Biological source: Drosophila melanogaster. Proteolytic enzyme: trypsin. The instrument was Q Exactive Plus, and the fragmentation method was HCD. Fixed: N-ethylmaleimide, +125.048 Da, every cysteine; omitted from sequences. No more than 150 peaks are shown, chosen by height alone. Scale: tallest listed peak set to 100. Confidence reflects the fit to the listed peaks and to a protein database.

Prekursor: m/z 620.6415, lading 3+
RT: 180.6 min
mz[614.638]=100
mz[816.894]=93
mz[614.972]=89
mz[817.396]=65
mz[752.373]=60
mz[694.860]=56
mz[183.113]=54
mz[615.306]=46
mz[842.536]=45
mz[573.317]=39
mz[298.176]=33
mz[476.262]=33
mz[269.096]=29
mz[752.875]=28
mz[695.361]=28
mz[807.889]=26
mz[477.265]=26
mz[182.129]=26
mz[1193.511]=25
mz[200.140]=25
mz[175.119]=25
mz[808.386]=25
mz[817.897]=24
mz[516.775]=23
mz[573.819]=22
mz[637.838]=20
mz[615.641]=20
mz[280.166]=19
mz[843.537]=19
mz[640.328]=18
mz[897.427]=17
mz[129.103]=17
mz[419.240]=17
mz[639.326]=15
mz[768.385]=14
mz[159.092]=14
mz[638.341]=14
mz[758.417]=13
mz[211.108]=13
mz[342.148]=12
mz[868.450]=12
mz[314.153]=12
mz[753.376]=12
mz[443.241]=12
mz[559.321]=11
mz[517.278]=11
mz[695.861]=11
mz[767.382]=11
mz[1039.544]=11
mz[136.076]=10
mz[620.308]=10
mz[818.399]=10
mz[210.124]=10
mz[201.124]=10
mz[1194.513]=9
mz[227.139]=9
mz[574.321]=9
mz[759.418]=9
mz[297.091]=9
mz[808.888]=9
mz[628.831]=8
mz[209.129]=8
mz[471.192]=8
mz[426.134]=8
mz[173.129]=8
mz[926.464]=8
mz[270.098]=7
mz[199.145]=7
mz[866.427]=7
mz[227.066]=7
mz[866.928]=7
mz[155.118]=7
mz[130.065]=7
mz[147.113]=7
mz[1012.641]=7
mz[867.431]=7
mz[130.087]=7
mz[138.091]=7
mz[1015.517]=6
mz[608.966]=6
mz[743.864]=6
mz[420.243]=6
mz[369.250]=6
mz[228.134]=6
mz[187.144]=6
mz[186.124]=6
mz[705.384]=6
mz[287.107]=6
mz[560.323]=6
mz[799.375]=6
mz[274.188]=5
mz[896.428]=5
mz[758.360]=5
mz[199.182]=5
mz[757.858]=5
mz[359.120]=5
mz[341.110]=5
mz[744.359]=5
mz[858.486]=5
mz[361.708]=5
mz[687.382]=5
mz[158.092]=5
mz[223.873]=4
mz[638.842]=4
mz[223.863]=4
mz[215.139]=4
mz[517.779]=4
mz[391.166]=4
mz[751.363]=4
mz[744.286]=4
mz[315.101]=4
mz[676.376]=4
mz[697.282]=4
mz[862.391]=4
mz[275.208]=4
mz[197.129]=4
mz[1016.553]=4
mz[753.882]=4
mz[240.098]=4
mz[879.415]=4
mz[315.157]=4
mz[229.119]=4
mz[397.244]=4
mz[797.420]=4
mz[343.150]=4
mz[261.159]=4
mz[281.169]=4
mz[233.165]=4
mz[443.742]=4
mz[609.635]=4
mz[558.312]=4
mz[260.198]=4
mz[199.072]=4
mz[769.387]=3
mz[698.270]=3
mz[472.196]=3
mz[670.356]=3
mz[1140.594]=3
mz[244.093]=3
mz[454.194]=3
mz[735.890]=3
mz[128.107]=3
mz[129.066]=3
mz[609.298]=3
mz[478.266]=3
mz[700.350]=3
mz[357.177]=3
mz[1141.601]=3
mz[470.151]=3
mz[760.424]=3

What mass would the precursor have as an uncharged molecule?
1858.903 Da [(m/z − 1.00728) × 3].

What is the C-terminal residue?
Arginine (R)

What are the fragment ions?
614.638 precursor-18^3
816.894 y12^2
614.972 precursor-18^3 M+1
817.396 y12^2 M+1
752.373 y11^2
694.860 y10^2
615.306 precursor-18^3 M+2
573.317 y8^2
752.875 y11^2 M+1
695.361 y10^2 M+1
807.889 y12-18^2
200.140 a2
175.119 y1
808.386 y12-18^2 M+1
817.897 y12^2 M+2
516.775 y7^2
573.819 y8^2 M+1
637.838 y9^2
615.641 precursor-18^3 M+3
419.240 y3
638.341 y9^2 M+1
211.108 b2-17
868.450 y6-17
753.376 y11^2 M+2
443.241 y6^2
517.278 y7^2 M+1
695.861 y10^2 M+2
136.076 Imm-Y
818.399 y12^2 M+3
210.124 y3^2
201.124 int(VE-28)
574.321 y8^2 M+2
808.888 y12-18^2 M+2
628.831 y9-18^2
866.427 y13^2
866.928 y13^2 M+1
867.431 y13^2 M+2
1015.517 y7-17
743.864 y11-17^2
420.243 y3 M+1
228.134 b2
705.384 y5-17
359.120 int(EDN)
341.110 int(EDN-18)
744.359 y11-17^2 M+1
361.708 y5^2
158.092 y1-17
638.842 y9^2 M+2
517.779 y7^2 M+2
697.282 b6-18
753.882 y11^2 M+3
229.119 int(VE)
261.159 int(LF)
233.165 int(LF-28)
443.742 y6^2 M+1
558.312 y4-17
698.270 b6-17
244.093 int(NE)
454.194 b4-18
357.177 b3

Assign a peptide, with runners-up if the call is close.
QVEDNELFYFRPFR
Estimated confidence: high

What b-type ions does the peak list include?
b2 and b3.

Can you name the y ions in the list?
y1, y3, y5, y6, y7, y8, y9, y10, y11, y12 and y13.

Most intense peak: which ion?
The ion at m/z 614.638 is precursor-18^3, corresponding to the whole peptide after loss of water.